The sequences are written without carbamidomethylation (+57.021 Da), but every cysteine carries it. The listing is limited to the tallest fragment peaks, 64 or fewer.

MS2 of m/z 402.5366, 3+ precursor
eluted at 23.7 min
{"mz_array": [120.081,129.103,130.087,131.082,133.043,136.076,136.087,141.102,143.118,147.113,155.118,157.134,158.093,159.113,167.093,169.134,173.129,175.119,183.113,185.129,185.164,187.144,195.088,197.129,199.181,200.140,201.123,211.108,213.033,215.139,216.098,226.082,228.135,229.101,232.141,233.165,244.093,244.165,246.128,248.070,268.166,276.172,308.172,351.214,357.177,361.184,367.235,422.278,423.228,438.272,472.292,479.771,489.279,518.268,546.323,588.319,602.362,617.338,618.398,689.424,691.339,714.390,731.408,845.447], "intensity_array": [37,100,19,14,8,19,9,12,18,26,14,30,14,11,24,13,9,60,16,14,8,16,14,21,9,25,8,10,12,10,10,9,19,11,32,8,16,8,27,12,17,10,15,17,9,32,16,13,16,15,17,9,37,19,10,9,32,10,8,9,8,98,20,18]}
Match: SCLNELKEGR - 99%
Modifications: only the fixed ones
Calculated mass: 1204.5870 Da
Precursor error: +0.8 ppm
Backbone bonds with an ion: 8 of 9
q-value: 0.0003
Observed mass: 1204.588 Da
Stretches of unproven order: S1-C2
What each peak is:
* 133.043 = imm(C(cam))
* 158.093 = y1-NH3
* 175.119 = y1
* 232.141 = y2
* 248.070 = b2
* 357.177 = int. LNE
* 361.184 = y3
* 423.228 = y7(2+)
* 479.771 = y8(2+)
* 489.279 = y4
* 602.362 = y5
* 731.408 = y6
* 845.447 = y7

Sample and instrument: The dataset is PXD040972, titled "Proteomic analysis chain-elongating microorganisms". Conditions of this sample: organism: Clostridium kluyveri-dominated enrichment culture; material: cell pellet; medium: mineral medium. The peptides come from proteins digested with trypsin. Instrument and fragmentation method: Q Exactive, HCD.